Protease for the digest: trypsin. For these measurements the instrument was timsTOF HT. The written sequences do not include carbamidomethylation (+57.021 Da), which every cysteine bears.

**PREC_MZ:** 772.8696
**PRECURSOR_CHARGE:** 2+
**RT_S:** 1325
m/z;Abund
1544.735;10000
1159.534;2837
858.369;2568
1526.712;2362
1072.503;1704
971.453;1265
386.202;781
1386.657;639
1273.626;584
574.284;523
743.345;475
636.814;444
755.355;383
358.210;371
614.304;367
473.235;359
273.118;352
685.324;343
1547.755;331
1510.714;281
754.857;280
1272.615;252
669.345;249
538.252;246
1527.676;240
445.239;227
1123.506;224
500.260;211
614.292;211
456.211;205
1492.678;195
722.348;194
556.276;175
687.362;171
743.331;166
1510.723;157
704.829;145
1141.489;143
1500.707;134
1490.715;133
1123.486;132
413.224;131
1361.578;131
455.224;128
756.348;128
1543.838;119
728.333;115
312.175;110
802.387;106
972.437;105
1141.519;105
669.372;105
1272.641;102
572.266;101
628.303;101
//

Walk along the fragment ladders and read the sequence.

Neutral mass 1543.725 Da (precursor m/z 772.8696, 2+).

y series read C-terminus first; origin at water plus a proton (19.018):
y2 312.175: +293.157 = a gap that may be H + R (this step gives no order)
y3 413.224: +101.049 = T
y4 500.260: +87.036 = S
y5 614.304: +114.044 = N
y6 743.345: +129.041 = E
y7 858.369: +115.024 = D
y8 971.453: +113.084 = L/I
y9 1072.503: +101.050 = T
y10 1159.534: +87.031 = S
y11 1272.615: +113.081 = L/I
y12 1386.657: +114.042 = N
Delta (MH+ - last y): 158.07 = a gap that may be A + S, or G + T (this step gives no order)

b ladder, read from the N-terminal end, beginning with a proton (1.007):
b? 273.118: +272.111 = a gap that this step does not resolve
b? 386.202: +113.084 = L/I
b? 473.235: +87.033 = S
b? 574.284: +101.049 = T
b? 687.362: +113.078 = L/I
b? 802.387: +115.025 = D

From these steps alone: [158.07 Da]NLSTLDENST[293.157 Da]. Read L as L or I.

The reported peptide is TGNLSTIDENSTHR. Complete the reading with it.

158.07: TG, 158.069 by calculation
293.157: HR, 293.160 by calculation
Whole peptide: calculated 1543.723 Da, measured 1543.725.

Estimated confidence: 99%
Fragment ions: 273.118 b3 | 312.175 y2 | 358.210 a4 | 386.202 b4 | 413.224 y3 | 445.239 a5 | 455.224 b5-H2O | 456.211 b5-NH3 | 473.235 b5 | 500.260 y4 | 556.276 b6-H2O | 574.284 b6 | 614.304 y5 | 628.303 y11-NH3++ | 636.814 y11++ | 669.345 b7-H2O | 685.324 y12-NH3++ | 687.362 b7 | 722.348 y13++ | 743.345 y6 | 802.387 b8 | 858.369 y7 | 971.453 y8 | 1072.503 y9 | 1141.519 y10-H2O | 1159.534 y10 | 1272.615 y11 | 1386.657 y12 | 1544.735 precursor